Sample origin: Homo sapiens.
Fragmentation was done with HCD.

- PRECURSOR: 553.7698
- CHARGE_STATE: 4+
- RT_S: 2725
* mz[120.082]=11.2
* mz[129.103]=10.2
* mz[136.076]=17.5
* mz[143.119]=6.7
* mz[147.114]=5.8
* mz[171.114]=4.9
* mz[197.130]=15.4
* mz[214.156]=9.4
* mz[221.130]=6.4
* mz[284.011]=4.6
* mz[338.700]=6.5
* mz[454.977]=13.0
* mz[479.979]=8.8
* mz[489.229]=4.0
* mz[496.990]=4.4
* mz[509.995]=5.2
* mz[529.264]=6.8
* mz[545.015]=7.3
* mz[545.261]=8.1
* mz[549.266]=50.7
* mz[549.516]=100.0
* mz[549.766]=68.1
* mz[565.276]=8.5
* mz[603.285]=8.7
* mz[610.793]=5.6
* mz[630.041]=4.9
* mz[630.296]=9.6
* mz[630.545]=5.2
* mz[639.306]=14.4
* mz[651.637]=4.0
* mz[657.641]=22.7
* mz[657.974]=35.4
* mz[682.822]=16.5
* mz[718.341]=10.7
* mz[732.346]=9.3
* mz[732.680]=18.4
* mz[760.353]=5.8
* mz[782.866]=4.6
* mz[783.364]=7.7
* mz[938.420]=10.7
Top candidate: QIYDKEASGYVDRDMFFK
Confidence: confident, 99%
Calculated monoisotopic mass: 2211.0307 Da; Error: +8.8 ppm; Cleavages seen: 10 of 17; Protein match: EF-hand domain-containing protein 1 (EFHC1, Q5JVL4); Residues: 584-601; Order not shown by the fragments: Q1-I2, D4-K5, V11-M15
Labelled peaks: F immonium = 120.082 | y1-H2O = 129.103 | Y immonium = 136.076 | y1 = 147.114 | a2 = 214.156 | y3++ = 221.130 | y8++ = 529.264 | parent-H2O++++ = 549.266 | parent-NH3++++ = 549.516 | parent-NH3++++ M+1 = 549.766 | y15+++ = 603.285 | y9++ = 610.793 | y10-H2O++ = 630.296 | y10++ = 639.306 | y16+++ = 657.641 | y16+++ M+1 = 657.974 | y11++ = 682.822 | y12++ = 718.341 | b6-NH3 = 760.353 | y13++ = 782.866 | y13++ M+1 = 783.364